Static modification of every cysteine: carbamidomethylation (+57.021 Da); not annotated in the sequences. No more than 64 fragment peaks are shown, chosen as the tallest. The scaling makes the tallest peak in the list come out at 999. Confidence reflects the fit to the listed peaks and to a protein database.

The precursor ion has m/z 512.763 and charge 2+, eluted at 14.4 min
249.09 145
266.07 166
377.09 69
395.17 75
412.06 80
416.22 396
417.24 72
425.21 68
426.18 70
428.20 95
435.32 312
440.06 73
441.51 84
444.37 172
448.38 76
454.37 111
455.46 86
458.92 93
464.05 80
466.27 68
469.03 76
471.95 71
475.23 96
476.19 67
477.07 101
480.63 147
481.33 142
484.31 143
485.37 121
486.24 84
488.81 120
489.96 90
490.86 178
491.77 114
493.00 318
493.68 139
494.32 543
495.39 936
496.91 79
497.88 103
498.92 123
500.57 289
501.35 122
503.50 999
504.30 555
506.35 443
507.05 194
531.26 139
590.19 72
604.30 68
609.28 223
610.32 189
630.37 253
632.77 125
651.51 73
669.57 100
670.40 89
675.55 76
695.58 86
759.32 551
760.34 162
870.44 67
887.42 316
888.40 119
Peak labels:
416.22: y4
531.26: y5 +D
630.37: y6 +V
759.32: y7 +E
887.42: y8 +Q
444.37: y8 2+
266.07: b2 +HQ
395.17: b3 +E
494.32: b4 +V
609.28: b5 +D
870.44: y8-NH3
249.09: b2-NH3
377.09: b3-H2O
466.27: a4
503.50: precursor-H2O 2+
417.24: y4 13C
760.34: y7 13C
888.40: y8 13C
Peptide candidates:
1. HQEVDGALR (0.99)
PTMs: none; Formula: C42H69N15O15; Cleavages seen: 5 of 8; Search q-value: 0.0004

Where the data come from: Setup: Orbitrap Fusion ETD, CID. Expect fragment mass errors of up to 0.5 m/z. Material: synthetic peptides.